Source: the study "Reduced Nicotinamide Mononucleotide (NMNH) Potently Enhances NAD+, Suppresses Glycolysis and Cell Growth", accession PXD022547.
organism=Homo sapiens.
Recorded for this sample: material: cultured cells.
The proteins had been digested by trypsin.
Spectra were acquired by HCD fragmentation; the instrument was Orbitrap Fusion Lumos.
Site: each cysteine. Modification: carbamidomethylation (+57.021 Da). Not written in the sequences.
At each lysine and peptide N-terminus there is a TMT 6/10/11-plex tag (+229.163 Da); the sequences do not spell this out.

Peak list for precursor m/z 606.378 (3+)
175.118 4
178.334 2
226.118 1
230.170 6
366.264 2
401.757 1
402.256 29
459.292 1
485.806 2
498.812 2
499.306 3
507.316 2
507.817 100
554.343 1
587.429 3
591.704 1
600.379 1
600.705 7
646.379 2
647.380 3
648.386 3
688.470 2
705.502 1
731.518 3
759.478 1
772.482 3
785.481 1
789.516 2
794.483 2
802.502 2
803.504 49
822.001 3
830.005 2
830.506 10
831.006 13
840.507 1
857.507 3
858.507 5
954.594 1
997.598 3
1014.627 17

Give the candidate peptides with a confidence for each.
KTDPQTGKVR [very strong]

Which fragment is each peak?
y1 175.118; int(PQ) 226.118; cleaved tag 230.170; b3++ 402.256; y6++ 459.292; y7-H2O++ 498.812; y7-NH3++ 499.306; y7++ 507.817; b1 587.429; prec-H2O+++ 600.379; prec-NH3+++ 600.705; b2 688.470; b8++ 772.482; y5 789.516; b3 803.504; y7-NH3 997.598; y7 1014.627

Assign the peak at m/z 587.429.
Peak at m/z 587.429, assigned b1: the first residue (K), charge 1+.

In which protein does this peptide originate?
Glycerol-3-phosphate dehydrogenase, mitochondrial (GPD2, P43304), residues 255 to 264.